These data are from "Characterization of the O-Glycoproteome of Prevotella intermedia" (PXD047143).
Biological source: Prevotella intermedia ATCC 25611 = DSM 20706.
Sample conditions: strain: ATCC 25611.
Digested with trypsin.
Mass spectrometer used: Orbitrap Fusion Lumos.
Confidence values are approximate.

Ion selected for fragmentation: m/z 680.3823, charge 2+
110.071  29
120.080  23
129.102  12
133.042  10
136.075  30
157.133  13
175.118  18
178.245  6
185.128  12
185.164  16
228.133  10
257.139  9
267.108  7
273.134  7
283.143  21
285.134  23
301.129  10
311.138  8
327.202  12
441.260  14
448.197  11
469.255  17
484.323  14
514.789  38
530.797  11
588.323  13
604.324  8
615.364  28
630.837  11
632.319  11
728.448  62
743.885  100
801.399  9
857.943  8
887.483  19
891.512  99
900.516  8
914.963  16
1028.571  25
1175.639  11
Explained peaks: 175.118 is y1; 484.323 is y4; 615.364 is y5; 728.448 is y6; 891.512 is y7; 1028.571 is y8; 514.789 is y8++; 1175.639 is y9; 588.323 is y9++; 185.128 is b2; 469.255 is b4; 632.319 is b5; 157.133 is a2; 441.260 is a4; 604.324 is a5; 257.139 is internal FH-CO; 273.134 is internal HY-CO; 285.134 is internal FH; 301.129 is internal HY; 448.197 is internal FHY; 110.071 is imm. H; 120.080 is imm. F; 136.075 is imm. Y
Proposed peptide: AIFHYIMPVIR
Probability: 99%
Could also be: none
Elemental formula: C66H102N16O13S | Calculated mass: 1358.7533 Da | Intensity explained: 65% | Cleavages seen: 7 of 10 | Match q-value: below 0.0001 | Precursor neutral mass: 1358.750 Da | Order not fixed by the main ion series: A1-I2, P8-I10